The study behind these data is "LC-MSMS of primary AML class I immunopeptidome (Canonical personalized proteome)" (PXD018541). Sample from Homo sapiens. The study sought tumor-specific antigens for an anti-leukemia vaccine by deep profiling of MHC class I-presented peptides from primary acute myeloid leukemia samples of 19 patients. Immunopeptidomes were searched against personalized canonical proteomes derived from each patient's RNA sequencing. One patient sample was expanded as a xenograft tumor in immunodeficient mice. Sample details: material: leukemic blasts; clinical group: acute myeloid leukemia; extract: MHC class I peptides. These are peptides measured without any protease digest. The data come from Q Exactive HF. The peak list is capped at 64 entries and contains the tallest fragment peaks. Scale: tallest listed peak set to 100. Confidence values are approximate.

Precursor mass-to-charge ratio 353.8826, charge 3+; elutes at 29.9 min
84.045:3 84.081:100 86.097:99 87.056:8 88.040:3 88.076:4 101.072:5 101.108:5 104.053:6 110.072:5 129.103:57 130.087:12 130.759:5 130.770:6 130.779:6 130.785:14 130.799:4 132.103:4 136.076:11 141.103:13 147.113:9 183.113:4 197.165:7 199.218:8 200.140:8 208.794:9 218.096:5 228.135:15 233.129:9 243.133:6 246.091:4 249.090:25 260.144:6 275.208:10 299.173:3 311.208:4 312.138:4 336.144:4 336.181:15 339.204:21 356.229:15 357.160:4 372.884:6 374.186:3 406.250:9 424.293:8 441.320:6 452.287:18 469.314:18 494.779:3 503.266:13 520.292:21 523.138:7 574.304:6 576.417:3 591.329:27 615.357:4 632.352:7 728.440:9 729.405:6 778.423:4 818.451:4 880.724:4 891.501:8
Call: KLNIANMKK
Assignment confidence: 0.99
Mods: none | Elemental formula: C46H86N14O12S | Precursor error: -1.0 ppm | Share of listed intensity explained: 62% | Backbone bonds with an ion: 7 of 8 | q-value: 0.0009 | From protein: Adaptin ear-binding coat-associated protein 2 (NECAP2, Q9NVZ3)
Peak annotations: 147.113 y1 +K, 275.208 y2 +K, 406.250 y3 +M, 520.292 y4 +N, 591.329 y5 +A, 818.451 y7 +NI, 356.229 b3 +KLN, 469.314 b4 +I, 129.103 y1-H2O, 130.087 y1-NH3, 503.266 y4-NH3, 574.304 y5-NH3, 339.204 b3-NH3, 452.287 b4-NH3, 101.108 a1, 441.320 a4, 299.173 int(NIA), 374.186 int(NMK), 84.081 immonium K-NH3, 86.097 immonium L/I, 87.056 immonium N, 104.053 immonium M